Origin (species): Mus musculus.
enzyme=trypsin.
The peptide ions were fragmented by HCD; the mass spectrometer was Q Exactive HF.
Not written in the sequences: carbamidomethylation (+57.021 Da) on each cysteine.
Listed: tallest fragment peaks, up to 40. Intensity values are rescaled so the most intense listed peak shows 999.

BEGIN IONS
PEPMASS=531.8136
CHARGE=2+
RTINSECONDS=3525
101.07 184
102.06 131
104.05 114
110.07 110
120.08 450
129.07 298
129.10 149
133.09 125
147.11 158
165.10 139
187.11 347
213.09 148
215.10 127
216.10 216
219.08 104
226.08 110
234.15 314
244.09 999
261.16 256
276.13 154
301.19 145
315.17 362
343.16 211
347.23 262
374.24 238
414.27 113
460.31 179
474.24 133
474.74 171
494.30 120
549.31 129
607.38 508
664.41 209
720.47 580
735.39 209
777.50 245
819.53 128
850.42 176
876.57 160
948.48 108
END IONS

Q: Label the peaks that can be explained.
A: b3 244.09, y6 720.47, y5 607.38, immonium F 120.08, a4 315.17, int. DV-CO 187.11, y2 234.15, b2 129.07, y3 347.23, int. IF 261.16, int. IFL 374.24, a3 216.10, b4 343.16, a2 101.07, y4 460.31, y1 147.11, y1-H2O 129.10, y7 819.53, int. DV 215.10, b3-H2O 226.08

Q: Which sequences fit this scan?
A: AGDVIFLLSK
Assignment confidence: 99%
Further peaks fit a co-eluting peptide: NEVDMQVLHLLGPK, 3+, precursor 531.62. Ions: y3 301.19, y4 414.27, y6 664.41, y7 777.50, y8 876.57